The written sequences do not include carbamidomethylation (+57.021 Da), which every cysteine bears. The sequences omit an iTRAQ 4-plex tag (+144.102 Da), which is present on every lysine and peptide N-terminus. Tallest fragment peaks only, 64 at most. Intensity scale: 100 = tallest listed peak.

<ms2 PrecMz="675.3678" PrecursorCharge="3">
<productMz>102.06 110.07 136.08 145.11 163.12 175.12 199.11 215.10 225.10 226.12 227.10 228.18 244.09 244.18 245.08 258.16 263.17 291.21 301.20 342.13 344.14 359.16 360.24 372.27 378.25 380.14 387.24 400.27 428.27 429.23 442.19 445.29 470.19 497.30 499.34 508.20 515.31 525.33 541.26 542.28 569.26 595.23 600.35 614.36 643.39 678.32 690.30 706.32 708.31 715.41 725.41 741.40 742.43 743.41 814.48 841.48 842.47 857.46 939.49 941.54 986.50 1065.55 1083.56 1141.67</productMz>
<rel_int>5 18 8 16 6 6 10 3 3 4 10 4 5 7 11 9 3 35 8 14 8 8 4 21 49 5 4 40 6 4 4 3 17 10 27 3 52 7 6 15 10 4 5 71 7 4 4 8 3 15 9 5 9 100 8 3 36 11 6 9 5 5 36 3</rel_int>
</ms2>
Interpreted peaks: 291.21: y1 +K; 378.25: y2 +S; 515.31: y3 +H; 258.16: y3^2; 742.43: y5 +QV; 857.46: y6 +D; 429.23: y6^2; 986.50: y7 +E; 1083.56: y8 +P; 542.28: y8^2; 244.18: b1 +V; 301.20: b2 +G; 400.27: b3 +V; 499.34: b4 +V; 614.36: b5 +D; 743.41: b6 +E; 842.47: b7 +V; 941.54: b8 +V; 360.24: y2-H2O; 497.30: y3-H2O; 1065.55: y8-H2O; 372.27: a3; 715.41: a6; 814.48: a7; 199.11: internal-PE-CO; 215.10: internal-VD; 225.10: internal-HS; 227.10: internal-PE; 244.09: internal-DQ; 245.08: internal-DE; 342.13: internal-PED; 344.14: internal-VDE; 470.19: internal-PEDQ; 569.26: internal-PEDQV; 706.32: internal-PEDQVH; 102.06: imm(E); 110.07: imm(H); 145.11: intact tag
Hits:
- VGVVDEVVPEDQVHSK, probability 99%
PTMs: only the fixed ones; Formula: C83[13C]6H146N22[15N]2O29; Monoisotopic mass: 2023.0830 Da; Explained intensity: 85%; Source protein: Enoyl-CoA delta isomerase 1, mitochondrial (Eci1, P42125); Position in protein: 207-222; Measured neutral mass: 2023.082 Da

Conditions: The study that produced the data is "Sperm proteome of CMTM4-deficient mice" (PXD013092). Material from Mus musculus was analysed. Recorded for this sample: material: sperm; itraq mix: Cmtm4 knockout and wild type. Protein cleavage by trypsin. The mass spectrometer used for acquisition was Q Exactive.